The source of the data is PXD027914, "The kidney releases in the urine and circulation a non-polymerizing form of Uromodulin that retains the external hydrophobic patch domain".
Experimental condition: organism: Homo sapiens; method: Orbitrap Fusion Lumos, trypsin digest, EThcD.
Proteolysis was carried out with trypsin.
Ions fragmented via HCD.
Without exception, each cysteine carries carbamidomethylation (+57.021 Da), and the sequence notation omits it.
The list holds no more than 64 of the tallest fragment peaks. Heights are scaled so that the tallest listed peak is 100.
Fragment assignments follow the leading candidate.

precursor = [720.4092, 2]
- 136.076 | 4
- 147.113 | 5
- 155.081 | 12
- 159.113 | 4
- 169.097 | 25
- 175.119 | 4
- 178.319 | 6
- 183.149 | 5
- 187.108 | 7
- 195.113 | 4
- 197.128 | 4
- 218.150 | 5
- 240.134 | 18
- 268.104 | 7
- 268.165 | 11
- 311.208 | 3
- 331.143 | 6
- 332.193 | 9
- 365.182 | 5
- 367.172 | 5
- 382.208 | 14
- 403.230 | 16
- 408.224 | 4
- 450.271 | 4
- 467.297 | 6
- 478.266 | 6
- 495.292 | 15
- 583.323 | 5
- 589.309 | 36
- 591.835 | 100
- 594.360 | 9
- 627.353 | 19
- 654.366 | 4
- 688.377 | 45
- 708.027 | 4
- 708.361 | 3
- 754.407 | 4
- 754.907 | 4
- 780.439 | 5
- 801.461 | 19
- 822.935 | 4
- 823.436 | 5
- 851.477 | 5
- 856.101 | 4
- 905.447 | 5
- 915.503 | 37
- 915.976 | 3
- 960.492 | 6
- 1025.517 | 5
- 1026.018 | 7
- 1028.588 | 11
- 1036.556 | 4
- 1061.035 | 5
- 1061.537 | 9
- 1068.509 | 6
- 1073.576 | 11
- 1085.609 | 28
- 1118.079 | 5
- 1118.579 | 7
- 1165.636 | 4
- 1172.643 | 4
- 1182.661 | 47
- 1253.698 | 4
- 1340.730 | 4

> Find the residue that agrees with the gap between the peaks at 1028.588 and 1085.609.
Measured gap 57.021 versus residue mass 57.021: a match to glycine (G).

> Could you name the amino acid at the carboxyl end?
Residue: lysine (K).

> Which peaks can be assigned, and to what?
mz,ion
147.11,y1
218.15,y2
332.19,y3
403.23,y4
589.31,y5
688.38,y6
801.46,y7
915.50,y8
1028.59,y9
1085.61,y10
1182.66,y11
591.84,y11 2+
1253.70,y12
627.35,y12 2+
1340.73,y13
187.11,b2
1165.64,y11-NH3
583.32,y11-NH3 2+
169.10,b2-H2O
240.13,b3-H2O
159.11,a2
155.08,int(PG)
268.17,int(PGL)
382.21,int(PGLN)
495.29,int(PGLNI)
594.36,int(PGLNIV)

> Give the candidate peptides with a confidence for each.
1. VSAPGLNIVWANAK [90%]

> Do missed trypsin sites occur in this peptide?
Zero.

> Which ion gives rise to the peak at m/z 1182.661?
Peak m/z 1182.661 -> y11: the last 11 residues (PGLNIVWANAK), charge 1+.

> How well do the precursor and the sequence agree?
Expected m/z 720.4039; deviation +7.4 ppm.

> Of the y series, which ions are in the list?
y1, y2, y3, y4, y5, y6, y7, y8, y9, y10, y11, y12 and y13.